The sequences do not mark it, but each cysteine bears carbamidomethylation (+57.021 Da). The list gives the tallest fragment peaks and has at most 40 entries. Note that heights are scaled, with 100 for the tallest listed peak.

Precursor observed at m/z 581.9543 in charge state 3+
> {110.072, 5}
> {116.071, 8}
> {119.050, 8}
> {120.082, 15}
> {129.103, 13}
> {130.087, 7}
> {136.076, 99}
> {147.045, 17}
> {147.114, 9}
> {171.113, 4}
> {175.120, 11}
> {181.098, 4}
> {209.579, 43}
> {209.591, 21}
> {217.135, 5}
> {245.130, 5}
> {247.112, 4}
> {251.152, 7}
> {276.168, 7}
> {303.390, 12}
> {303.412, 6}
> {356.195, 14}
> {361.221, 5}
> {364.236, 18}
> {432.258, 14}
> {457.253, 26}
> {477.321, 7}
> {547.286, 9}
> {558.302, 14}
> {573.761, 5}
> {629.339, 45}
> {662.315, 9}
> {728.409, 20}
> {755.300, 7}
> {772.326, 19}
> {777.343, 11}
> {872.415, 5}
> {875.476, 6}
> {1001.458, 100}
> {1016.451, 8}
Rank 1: NGNKDQDPFVATPNAR
ID confidence: highly likely, 90%
Other contenders: none in contention
PTMs: none
Theoretical neutral mass: 1742.8336 Da
Mass error: +4.3 ppm
Source protein: GM14617p (Mccc1, Q9V9T5)
Measured neutral mass: 1742.841 Da
Stretches of unproven order: N1-D7, P13-A15
Matched peaks: y6 (629.339); y4 (457.253); y7 (728.409); b7 (772.326); immonium F (120.082); y5 (558.302); y7-NH3 2+ (356.195); y1 (175.120); b9 (1016.451); b7-NH3 (755.300); y8 (875.476)

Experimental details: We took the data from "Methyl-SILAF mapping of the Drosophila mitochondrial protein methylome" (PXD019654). The sample is from Drosophila melanogaster. Proteins were digested with trypsin. How were the ions fragmented? By HCD.